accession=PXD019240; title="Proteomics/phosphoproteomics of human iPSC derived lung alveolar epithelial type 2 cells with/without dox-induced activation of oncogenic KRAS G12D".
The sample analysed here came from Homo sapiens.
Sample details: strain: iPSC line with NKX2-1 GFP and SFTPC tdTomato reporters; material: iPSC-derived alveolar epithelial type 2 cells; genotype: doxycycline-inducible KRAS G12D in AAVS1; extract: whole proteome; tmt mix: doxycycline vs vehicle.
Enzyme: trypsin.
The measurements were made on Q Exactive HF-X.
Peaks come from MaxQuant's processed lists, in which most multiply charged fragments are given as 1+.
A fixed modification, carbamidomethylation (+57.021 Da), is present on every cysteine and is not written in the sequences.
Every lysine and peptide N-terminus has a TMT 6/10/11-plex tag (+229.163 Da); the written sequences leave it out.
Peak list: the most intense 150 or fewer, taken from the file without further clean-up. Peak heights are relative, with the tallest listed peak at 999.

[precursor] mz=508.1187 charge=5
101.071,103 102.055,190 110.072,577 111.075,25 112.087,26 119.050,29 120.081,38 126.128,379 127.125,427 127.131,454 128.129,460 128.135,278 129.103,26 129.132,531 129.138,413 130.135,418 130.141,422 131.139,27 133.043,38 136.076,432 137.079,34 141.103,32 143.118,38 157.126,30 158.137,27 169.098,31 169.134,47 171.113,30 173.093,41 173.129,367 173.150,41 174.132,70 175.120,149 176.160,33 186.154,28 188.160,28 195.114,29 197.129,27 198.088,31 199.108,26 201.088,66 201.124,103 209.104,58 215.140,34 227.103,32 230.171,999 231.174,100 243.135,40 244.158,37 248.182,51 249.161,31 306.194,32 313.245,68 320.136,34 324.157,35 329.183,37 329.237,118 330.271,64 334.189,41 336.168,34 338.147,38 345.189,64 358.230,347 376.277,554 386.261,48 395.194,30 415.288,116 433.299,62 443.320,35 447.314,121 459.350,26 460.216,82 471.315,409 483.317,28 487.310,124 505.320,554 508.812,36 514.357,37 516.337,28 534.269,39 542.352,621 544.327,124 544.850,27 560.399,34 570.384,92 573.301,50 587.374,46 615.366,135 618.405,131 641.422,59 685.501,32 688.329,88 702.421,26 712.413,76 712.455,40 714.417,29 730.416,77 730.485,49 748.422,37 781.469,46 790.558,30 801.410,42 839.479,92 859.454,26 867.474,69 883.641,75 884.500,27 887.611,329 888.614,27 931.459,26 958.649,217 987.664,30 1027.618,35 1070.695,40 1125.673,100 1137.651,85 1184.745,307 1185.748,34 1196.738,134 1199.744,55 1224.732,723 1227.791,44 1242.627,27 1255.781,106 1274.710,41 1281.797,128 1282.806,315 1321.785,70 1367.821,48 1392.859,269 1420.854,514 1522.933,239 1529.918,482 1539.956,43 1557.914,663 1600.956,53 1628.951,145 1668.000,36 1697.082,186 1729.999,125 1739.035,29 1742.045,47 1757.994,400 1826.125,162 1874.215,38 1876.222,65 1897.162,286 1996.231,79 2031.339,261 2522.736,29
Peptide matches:
1. QLAVAEGKPPEAPKGK 99%
Modifications: only the fixed ones
Calculated mass: 2535.5560 Da
Error: +0.4 ppm
Matched intensity: 45%
Bond coverage: 12 of 15
Protein match: Methionine--tRNA ligase, cytoplasmic (MARS1, P56192)
Precursor neutral mass: 2535.557 Da
Interpreted peaks:
| m/z | ion |
|---|---|
| 101.071 | imm(Q) |
| 102.055 | imm(E) |
| 126.128 | tag reporter |
| 127.125 | tag reporter |
| 127.131 | tag reporter |
| 128.129 | tag reporter |
| 128.135 | tag reporter |
| 129.132 | tag reporter |
| 129.138 | tag reporter |
| 130.135 | tag reporter |
| 130.141 | tag reporter |
| 131.139 | tag reporter |
| 230.171 | cleaved tag |
| 231.174 | cleaved tag M+1 |
| 324.157 | int. PPE |
| 358.230 | b1 |
| 376.277 | y1 |
| 395.194 | int. PPEA |
| 415.288 | y2-H2O |
| 433.299 | y2 |
| 443.320 | a2 |
| 471.315 | b2 |
| 514.357 | a3 |
| 542.352 | b3 |
| 544.327 | int. EGK |
| 615.366 | int. AEGK |
| 641.422 | b4 |
| 712.455 | b5 |
| 790.558 | y3 |
| 887.611 | y4 |
| 888.614 | y4 M+1 |
| 958.649 | y5 |
| 1184.745 | y7 |
| 1185.748 | y7 M+1 |
| 1227.791 | a8 |
| 1255.781 | b8 |
| 1281.797 | y8 |
| 1729.999 | b13-NH3 |